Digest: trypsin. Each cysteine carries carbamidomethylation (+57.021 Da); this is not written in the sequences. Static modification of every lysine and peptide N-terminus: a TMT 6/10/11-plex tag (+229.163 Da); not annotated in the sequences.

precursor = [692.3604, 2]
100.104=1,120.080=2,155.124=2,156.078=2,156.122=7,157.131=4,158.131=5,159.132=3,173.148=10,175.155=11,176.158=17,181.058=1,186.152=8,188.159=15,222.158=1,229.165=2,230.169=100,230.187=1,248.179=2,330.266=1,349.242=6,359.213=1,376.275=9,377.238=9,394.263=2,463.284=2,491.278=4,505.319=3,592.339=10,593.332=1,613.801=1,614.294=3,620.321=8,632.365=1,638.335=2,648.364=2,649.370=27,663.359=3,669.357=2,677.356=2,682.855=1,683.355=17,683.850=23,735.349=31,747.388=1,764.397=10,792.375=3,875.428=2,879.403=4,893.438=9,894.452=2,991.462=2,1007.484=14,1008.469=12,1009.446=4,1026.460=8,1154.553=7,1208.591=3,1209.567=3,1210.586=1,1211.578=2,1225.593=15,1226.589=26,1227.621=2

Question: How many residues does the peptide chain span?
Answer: 8 residues in total.

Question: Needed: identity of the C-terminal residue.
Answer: K (lysine).

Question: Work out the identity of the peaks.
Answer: y1 at 376.275, y2 at 505.319, y4 at 649.370, y5 at 764.397, y6 at 893.438, y7 at 1007.484, b1 at 377.238, b2 at 491.278, b3 at 620.321, b4 at 735.349, b5 at 792.375, b6 at 879.403, y6-H2O at 875.428, a1 at 349.242, a2 at 463.284, p-H2O++ at 683.355, p-NH3++ at 683.850, immonium F at 120.080, whole tag at 230.169

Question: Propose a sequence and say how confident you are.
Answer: {"FNEDGSEK": 0.99}

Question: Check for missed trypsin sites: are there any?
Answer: None were missed.

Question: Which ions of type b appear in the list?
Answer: b1, b2, b3, b4, b5 and b6.

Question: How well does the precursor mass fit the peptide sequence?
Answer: The m/z calculates to 692.3615, so the error is -1.5 ppm.

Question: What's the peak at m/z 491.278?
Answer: m/z 491.278 is due to b2, that is, the first 2 residues (FN), charge 1+.